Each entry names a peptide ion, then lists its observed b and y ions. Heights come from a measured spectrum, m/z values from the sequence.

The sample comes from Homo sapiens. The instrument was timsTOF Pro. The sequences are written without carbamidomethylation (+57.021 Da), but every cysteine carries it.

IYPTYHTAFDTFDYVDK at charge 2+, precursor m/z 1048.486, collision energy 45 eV
775.377  26.0 [b6];
876.425  33.3 [b7];
1002.441  70.8 [y8];
1149.510  100.0 [y9];
1321.595  47.9 [y11]

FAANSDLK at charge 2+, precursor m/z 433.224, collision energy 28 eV
260.197  97.8 [y2];
375.224  34.2 [y3];
462.256  37.5 [y4];
576.299  45.1 [y5];
647.336  42.9 [y6];
718.373  100.0 [y7]

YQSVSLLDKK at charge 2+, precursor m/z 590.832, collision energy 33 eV
275.208  43.8 [y2];
390.235  65.2 [y3];
565.262  57.3 [b5];
703.435  100.0 [y6];
802.503  54.5 [y7];
889.535  71.3 [y8];
1017.594  52.2 [y9]

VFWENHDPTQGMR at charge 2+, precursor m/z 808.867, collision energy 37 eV
433.223  45.7 [b3];
562.266  23.3 [b4];
689.340  100.0 [y6];
804.367  68.2 [y7];
813.368  96.9 [b6];
928.395  72.9 [b7];
941.426  25.6 [y8];
1055.469  81.4 [y9];
1184.511  49.6 [y10];
1370.591  61.2 [y11]

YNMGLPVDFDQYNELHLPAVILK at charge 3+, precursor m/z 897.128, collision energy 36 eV
278.114  22.2 [b2];
373.281  29.4 [y3];
409.154  93.7 [b3];
466.175  76.2 [b4];
579.260  60.3 [b5];
640.439  75.4 [y6];
753.523  56.3 [y7];
890.582  30.2 [y8];
900.488  77.8 [y15(2+)];
958.002  69.0 [y16(2+)];
1056.062  89.7 [y18(2+)];
1112.604  67.5 [y19(2+)];
1141.115  77.8 [y20(2+)];
1206.635  100.0 [y21(2+)]

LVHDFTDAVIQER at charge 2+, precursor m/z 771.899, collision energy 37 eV
350.219  100.0 [b3];
432.220  19.5 [y3];
465.246  24.9 [b4];
545.304  44.3 [y4];
612.314  52.4 [b5];
644.373  31.3 [y5];
713.362  37.8 [b6];
715.410  73.5 [y6];
828.389  47.6 [b7];
830.437  17.8 [y7];
899.426  53.0 [b8];
931.484  63.8 [y8];
998.494  18.9 [b9];
1078.553  71.9 [y9];
1111.578  48.1 [b10];
1193.580  40.6 [y10];
1330.639  26.5 [y11]

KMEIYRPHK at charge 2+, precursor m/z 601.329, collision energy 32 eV
260.143  64.4 [b2];
381.224  59.7 [y3];
537.326  100.0 [y4];
665.333  65.9 [b5];
700.389  30.2 [y5];
813.473  72.9 [y6];
821.434  59.7 [b6];
942.516  43.4 [y7];
1055.546  56.6 [b8];
1073.556  58.9 [y8]

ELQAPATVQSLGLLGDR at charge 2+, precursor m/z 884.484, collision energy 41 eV
347.167  52.1 [y3];
371.193  98.3 [b3];
442.230  47.1 [b4];
460.251  77.3 [y4];
573.336  56.3 [y5];
610.320  98.3 [b6];
630.357  73.1 [y6];
711.367  51.3 [b7];
743.441  70.6 [y7];
810.436  42.8 [b8];
830.473  43.7 [y8];
938.494  58.0 [b9];
958.532  100.0 [y9];
1025.526  52.1 [b10];
1138.610  47.9 [b11];
1158.648  31.1 [y11];
1229.685  70.6 [y12];
1308.716  56.3 [b13];
1326.738  30.2 [y13];
1397.775  81.5 [y14]

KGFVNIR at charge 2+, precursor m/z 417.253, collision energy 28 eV
288.203  18.7 [y2];
402.246  50.6 [y3];
432.261  50.2 [b4];
501.314  67.2 [y4];
546.303  31.1 [b5];
648.383  34.9 [y5];
705.404  100.0 [y6]

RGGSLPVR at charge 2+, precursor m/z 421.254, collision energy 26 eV
358.183  75.1 [b4];
371.240  58.0 [y3];
471.267  100.0 [b5];
484.324  54.4 [y4];
568.320  44.4 [b6];
628.378  37.9 [y6];
667.389  94.7 [b7];
685.399  57.4 [y7]

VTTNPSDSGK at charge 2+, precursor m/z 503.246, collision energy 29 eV
291.166  66.2 [y3];
406.193  38.7 [y4];
493.225  69.7 [y5];
590.278  100.0 [y6];
704.321  42.3 [y7];
805.369  45.1 [y8];
906.416  43.0 [y9]

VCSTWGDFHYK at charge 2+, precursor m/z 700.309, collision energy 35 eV
310.176  100.0 [y2];
347.138  32.9 [b3];
634.265  56.6 [b5];
709.330  44.8 [y5];
766.352  42.0 [y6];
806.314  35.0 [b7];
952.431  72.7 [y7];
1053.479  45.5 [y8];
1140.511  49.7 [y9]